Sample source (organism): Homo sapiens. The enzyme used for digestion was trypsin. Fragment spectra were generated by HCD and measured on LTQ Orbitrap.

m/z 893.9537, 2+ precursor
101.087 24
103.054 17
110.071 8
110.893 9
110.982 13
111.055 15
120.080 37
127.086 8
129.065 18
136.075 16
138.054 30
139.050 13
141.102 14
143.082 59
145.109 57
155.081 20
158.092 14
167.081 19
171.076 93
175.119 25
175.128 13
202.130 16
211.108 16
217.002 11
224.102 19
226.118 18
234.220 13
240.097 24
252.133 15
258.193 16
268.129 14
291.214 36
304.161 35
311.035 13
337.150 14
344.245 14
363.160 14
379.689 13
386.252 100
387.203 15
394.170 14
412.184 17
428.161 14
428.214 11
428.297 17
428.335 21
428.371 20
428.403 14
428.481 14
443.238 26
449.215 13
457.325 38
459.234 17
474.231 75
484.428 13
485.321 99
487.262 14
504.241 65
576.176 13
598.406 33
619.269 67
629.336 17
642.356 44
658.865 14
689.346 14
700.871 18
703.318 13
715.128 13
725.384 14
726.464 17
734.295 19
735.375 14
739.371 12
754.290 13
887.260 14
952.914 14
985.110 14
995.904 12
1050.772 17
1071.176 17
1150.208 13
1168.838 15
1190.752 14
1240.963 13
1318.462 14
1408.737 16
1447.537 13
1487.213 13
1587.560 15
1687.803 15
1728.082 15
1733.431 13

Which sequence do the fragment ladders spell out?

The neutral mass of the precursor (m/z 893.9537, 2+) is 1785.893 Da.

Reading the y ions from the C-terminus, with water plus a proton (19.018) as the start:
y1 175.119: +156.101 = R
y2 304.161: +129.042 = E
y4 504.241: +200.080 = a gap that fits A + E (order open)
y5 619.269: +115.028 = D
y6 734.295: +115.026 = D
The last y ion falls 1052.61 short of MH+, which corresponds to an open gap

From the N-terminus, the b series, with one proton (1.007) as its origin:
b1 258.193: +257.186 = L/I with the terminal +144.10
b2 386.252: +128.059 = Q
b3 485.321: +99.069 = V
b4 598.406: +113.085 = L/I
b5 726.464: +128.058 = Q

b 726.464 plus y 734.295 differs from the neutral mass plus two protons by 327.15 = an open gap

Together the steps give [iTRAQ4plex]-LQVLQ<gap 327.15>DD<gap 200.080>ER, with each open stretch written as its mass. L stands for leucine or isoleucine, which have the same mass.

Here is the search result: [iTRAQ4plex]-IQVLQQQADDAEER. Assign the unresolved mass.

Gap 327.15 -> QQA (327.154)
Gap 200.080 -> AE (200.080)
The whole peptide comes to 1785.898 Da, against 1785.893 measured.

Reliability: secure
Peak annotations: 386.252 [b2] | 485.321 [b3] | 619.269 [y5] | 504.241 [y4] | 145.109 [intact tag] | 457.325 [a3] | 304.161 [y2] | 598.406 [b4] | 175.119 [y1] | 734.295 [y6] | 726.464 [b5] | 258.193 [b1] | 158.092 [y1-NH3]